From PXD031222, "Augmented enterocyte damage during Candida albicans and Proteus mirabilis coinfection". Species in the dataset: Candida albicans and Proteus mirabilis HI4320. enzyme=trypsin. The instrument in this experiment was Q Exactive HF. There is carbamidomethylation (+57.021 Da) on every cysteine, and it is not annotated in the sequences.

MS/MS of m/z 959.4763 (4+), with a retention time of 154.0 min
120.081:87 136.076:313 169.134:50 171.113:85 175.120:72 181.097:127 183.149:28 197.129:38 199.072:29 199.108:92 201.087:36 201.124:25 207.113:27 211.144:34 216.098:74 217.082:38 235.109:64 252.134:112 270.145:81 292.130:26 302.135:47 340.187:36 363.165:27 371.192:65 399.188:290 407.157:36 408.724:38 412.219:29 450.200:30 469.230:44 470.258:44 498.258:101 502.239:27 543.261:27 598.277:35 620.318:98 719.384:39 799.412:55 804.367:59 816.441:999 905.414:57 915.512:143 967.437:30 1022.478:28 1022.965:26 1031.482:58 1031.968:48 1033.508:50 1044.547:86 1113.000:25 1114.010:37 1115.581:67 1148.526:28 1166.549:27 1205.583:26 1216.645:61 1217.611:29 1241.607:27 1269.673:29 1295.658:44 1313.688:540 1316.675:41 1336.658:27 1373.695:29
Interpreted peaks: 120.081 [imm(F)], 136.076 [imm(Y)], 169.134 [internal VP-CO], 171.113 [internal PT-CO], 175.120 [y_1], 181.097 [internal PT-H2O], 183.149 [internal PL-CO], 197.129 [internal VP], 199.072 [internal ES-H2O], 199.108 [internal PT], 201.087 [internal AE], 201.124 [internal VT], 207.113 [a_2], 211.144 [internal PL], 216.098 [internal SQ], 217.082 [internal ES], 235.109 [b_2], 252.134 [internal PTA-H2O], 270.145 [internal PTA], 292.130 [b_3], 302.135 [internal TAE], 340.187 [internal PLE], 363.165 [internal QYA], 399.188 [internal PTAE], 407.157 [b_4], 408.724 [y_7²⁺], 412.219 [internal PVTN], 450.200 [internal SQYA], 469.230 [internal PLEE], 498.258 [internal PTAEV], 502.239 [b_5-H2O], 543.261 [internal PVTNM], 620.318 [y_5], 719.384 [y_6], 799.412 [y_7-NH3], 804.367 [b_7], 816.441 [y_7], 905.414 [b_8], 915.512 [y_8], 967.437 [b_17²⁺], 1022.478 [b_18-H2O²⁺], 1022.965 [b_18-NH3²⁺], 1031.482 [b_18²⁺], 1033.508 [b_9], 1044.547 [y_9], 1113.000 [b_19²⁺], 1115.581 [y_10], 1148.526 [b_20²⁺], 1216.645 [y_11], 1295.658 [y_12-H2O], 1313.688 [y_12]
Possible identities:
  FSGDLFHTKPLEEESESQYALIPTAEVPVTNMVR (prob. 99%)
Mods: none
Mass error: -1.6 ppm
Explained intensity: 91%
Cleavages seen: 19 of 33
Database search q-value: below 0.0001
Precursor neutral mass: 3833.876 Da
Residues the ladder does not order: F1-S2, L5-H7, P10-S17, T30-V33